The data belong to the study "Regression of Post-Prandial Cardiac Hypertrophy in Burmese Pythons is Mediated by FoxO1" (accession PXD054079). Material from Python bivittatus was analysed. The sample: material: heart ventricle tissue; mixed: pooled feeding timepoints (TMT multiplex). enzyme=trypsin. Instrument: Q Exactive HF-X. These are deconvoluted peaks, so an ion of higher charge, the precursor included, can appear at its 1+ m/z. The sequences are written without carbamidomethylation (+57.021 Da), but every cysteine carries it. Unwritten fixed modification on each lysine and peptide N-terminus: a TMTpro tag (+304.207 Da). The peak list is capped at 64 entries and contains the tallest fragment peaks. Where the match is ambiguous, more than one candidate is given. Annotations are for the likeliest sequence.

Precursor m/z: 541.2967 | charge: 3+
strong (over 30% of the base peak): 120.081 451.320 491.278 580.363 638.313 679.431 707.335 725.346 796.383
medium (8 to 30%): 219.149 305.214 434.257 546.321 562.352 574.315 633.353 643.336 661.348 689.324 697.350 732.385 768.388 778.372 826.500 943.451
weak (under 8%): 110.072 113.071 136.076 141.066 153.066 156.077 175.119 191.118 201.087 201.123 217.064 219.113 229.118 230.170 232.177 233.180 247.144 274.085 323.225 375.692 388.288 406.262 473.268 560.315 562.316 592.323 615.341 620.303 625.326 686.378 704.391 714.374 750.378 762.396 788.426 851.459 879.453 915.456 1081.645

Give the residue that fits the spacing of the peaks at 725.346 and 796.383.
The step is 71.037; alanine (A) has residue mass 71.037 and matches it.

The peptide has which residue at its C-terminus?
That is lysine (K).

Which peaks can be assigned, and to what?
mz,ion
120.08,imm. F
707.34,b4-H2O
580.36,y2
451.32,y1
796.38,b5
638.31,b3
725.35,b4
491.28,b2
679.43,y3
434.26,b1
562.35,y2-H2O
219.15,int(FV-CO)
778.37,b5-H2O
826.50,y4
732.39,b5-CH4SO
943.45,b6
661.35,b4-CH4SO
305.21,intact tag
768.39,a5
697.35,a4
574.32,b3-CH4SO
879.45,b6-CH4SO
201.12,int(VE-CO)
915.46,a6
247.14,int(FV)
473.27,b2-H2O
229.12,int(VE)
620.30,b3-H2O
191.12,int(AF-CO)
219.11,int(AF)
406.26,a1

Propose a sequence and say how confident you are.
* EGM[Oxidation]SAFVEK, very high

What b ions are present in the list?
b1, b2, b3, b4, b5 and b6.

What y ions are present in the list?
y1, y2, y3 and y4.